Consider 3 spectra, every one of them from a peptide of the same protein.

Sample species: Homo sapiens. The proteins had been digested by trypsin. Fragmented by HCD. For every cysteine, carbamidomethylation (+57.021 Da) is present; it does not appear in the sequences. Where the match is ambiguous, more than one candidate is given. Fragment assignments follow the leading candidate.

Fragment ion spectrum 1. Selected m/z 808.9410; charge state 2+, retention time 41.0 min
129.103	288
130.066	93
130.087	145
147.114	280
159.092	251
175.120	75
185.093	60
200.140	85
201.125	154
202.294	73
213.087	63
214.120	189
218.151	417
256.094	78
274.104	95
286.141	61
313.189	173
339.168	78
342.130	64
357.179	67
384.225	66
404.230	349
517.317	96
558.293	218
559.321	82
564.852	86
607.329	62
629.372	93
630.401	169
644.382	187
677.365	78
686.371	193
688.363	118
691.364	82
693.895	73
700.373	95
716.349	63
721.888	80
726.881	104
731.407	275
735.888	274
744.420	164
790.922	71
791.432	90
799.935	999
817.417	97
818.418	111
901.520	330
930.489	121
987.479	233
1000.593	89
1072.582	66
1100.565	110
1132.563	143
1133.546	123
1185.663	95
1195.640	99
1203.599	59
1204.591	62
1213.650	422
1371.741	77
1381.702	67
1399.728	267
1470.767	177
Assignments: prec-H2O²⁺ at 799.935; b10 at 1213.650; y2 at 218.151; y3 at 404.230; y1-H2O at 129.103; y1 at 147.114; b12²⁺ at 735.888; b11 at 1399.728; imm(W) at 159.092; b8 at 987.479; b12 at 1470.767; y5 at 630.401; y12²⁺ at 744.420; y2-NH3 at 201.125; y1-NH3 at 130.087; b9 at 1100.565; b12-H2O²⁺ at 726.881; b10-H2O at 1195.640; y4 at 517.317; b11²⁺ at 700.373; y10²⁺ at 629.372; y8 at 1000.593; y9²⁺ at 564.852; y2-H2O at 200.140; b11-H2O²⁺ at 691.364; a11 at 1371.741; y11²⁺ at 693.895; b3-H2O at 342.130; b6 at 716.349; b2-H2O at 213.087; b10²⁺ at 607.329
What it could be: {"ETEEKVRDLLWAK": "99%"}

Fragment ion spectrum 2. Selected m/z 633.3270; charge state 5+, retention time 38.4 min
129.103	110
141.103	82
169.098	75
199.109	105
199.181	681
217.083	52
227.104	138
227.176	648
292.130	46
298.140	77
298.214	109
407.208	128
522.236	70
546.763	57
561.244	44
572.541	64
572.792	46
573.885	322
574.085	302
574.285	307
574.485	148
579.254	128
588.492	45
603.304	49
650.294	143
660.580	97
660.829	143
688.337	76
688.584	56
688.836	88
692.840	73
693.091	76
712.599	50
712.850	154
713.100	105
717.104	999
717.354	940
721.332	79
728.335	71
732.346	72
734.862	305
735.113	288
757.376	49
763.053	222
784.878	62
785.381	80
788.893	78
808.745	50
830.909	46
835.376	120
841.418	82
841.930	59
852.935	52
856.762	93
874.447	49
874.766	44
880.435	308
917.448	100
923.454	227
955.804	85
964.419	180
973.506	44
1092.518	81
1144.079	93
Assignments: a2 at 199.181; b2 at 227.176; y25⁵⁺ at 573.885; y23³⁺ at 880.435; y25⁵⁺ M+2 at 574.285; y25⁵⁺ M+1 at 574.085; y24³⁺ at 923.454; y19³⁺ at 763.053; y8 at 964.419; y25⁵⁺ M+3 at 574.485; y5 at 650.294; internal PEAGSH at 579.254; y3 at 407.208; y7 at 835.376; b3 at 298.214; y22³⁺ at 856.762; y19²⁺ at 1144.079; y25³⁺ at 955.804; y9 at 1092.518; y6 at 721.332; y13²⁺ at 788.893; internal APE at 298.140; y12²⁺ at 732.346; y4 at 522.236; y9²⁺ at 546.763; y14²⁺ at 852.935; y20³⁺ at 808.745; y10²⁺ at 603.304; b10 at 973.506
What it could be: {"LLAPEAGSHPQQTQKLEEIKENAQDTMR": "99%"}

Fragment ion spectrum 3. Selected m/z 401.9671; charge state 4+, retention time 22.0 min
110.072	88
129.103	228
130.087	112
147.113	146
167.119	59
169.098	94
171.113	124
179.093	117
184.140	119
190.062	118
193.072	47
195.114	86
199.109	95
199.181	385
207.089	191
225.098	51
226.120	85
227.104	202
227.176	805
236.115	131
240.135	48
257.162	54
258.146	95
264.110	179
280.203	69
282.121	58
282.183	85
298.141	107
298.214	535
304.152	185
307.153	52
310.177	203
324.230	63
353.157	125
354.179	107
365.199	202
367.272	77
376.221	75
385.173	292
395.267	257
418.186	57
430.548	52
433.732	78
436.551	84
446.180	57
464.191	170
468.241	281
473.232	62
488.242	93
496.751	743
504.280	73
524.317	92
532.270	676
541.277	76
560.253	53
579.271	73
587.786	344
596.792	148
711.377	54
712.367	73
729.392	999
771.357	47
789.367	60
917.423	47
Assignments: y6 at 729.392; b2 at 227.176; y9-H2O²⁺ at 496.751; y10-H2O²⁺ at 532.270; b3 at 298.214; a2 at 199.181; y8-H2O²⁺ at 468.241; b4 at 395.267; y1-H2O at 129.103; internal PE at 227.104; y6²⁺ at 365.199; internal SH-H2O at 207.089; internal GSH-H2O at 264.110; y11-H2O²⁺ at 596.792; y1 at 147.113; internal AGSH at 353.157; y1-NH3 at 130.087; internal APE at 298.141; internal PQQ at 354.179; y2-NH3 at 258.146; internal PE-CO at 199.109; internal AP at 169.098; imm(H) at 110.072; internal PQ at 226.120; internal LAP at 282.183; y12³⁺ at 436.551; y7²⁺ at 433.732; a4 at 367.272; y10²⁺ at 541.277; y3 at 376.221; y6-NH3 at 712.367; y4 at 504.280; b3-H2O at 280.203; internal GSH at 282.121; y6-H2O at 711.377; y2-H2O at 257.162; internal SH at 225.098
What it could be: {"LLAPEAGSHPQQTQK": "99%"}

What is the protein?
Torsin-1A-interacting protein 2 (TOR1AIP2, Q8NFQ8).

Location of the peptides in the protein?
LLAPEAGSHPQQTQK (181-195), LLAPEAGSHPQQTQKLEEIKENAQDTMR (181-208), ETEEKVRDLLWAK (413-425).

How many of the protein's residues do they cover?
Sequence coverage is 9% (41 of 470 residues).